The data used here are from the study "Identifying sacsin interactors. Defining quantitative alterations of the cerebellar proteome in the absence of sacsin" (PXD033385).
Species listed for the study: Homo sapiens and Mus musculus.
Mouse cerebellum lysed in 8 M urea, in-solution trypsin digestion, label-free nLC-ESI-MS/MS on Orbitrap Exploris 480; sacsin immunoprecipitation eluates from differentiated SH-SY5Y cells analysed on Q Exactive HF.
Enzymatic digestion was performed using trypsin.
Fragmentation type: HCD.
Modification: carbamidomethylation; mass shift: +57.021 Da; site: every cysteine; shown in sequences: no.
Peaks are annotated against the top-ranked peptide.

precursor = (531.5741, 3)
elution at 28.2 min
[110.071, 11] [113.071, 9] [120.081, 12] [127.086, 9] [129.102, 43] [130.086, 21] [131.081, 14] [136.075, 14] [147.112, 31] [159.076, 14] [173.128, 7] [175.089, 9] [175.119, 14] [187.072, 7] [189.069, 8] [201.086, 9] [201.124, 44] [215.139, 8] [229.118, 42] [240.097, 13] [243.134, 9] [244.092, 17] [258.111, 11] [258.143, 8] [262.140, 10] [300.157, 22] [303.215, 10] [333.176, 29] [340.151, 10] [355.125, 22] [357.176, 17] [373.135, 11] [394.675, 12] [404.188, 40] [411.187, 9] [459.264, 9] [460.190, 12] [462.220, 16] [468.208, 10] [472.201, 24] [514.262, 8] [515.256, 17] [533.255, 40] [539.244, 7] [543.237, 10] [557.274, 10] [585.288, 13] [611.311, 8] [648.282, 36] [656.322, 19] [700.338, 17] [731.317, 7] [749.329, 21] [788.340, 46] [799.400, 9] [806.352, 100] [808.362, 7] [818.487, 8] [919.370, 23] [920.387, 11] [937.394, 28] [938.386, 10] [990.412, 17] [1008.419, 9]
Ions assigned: 806.35 -> y8 | 788.34 -> y8-H2O | 201.12 -> a2 | 129.10 -> y1-H2O | 229.12 -> b2 | 533.26 -> y5 | 648.28 -> y6 | 147.11 -> y1 | 333.18 -> y3 | 937.39 -> y9 | 472.20 -> b4 | 300.16 -> internal DLA | 355.13 -> internal EQD-H2O | 130.09 -> y1-NH3 | 749.33 -> y7 | 656.32 -> b6 | 244.09 -> internal QD | 990.41 -> y10-H2O | 357.18 -> b3 | 462.22 -> y4 | 159.08 -> internal GT | 131.08 -> internal GT-CO | 585.29 -> b5 | 460.19 -> y9-H2O^2 | 394.68 -> y8-H2O^2 | 373.14 -> internal EQD | 340.15 -> b3-NH3 | 1008.42 -> y10 | 201.09 -> internal AE | 189.07 -> internal MG | 258.14 -> y2-H2O | 187.07 -> internal DA | 731.32 -> y7-H2O
Suggested sequence: VEQDLAMGTDAEGEK, probability 99%
PTMs: none
Molecular formula: C64H105N17O28S
Calculated mass: 1591.7036 Da
Share of listed intensity explained: 68%
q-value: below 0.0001
Protein: Syntaxin-binding protein 1 (STXBP1, P61764)
Protein positions: 368-382
Taxon: Homo sapiens
Precursor neutral mass: 1591.700 Da
Stretches of unproven order: V1-E2, G13-E14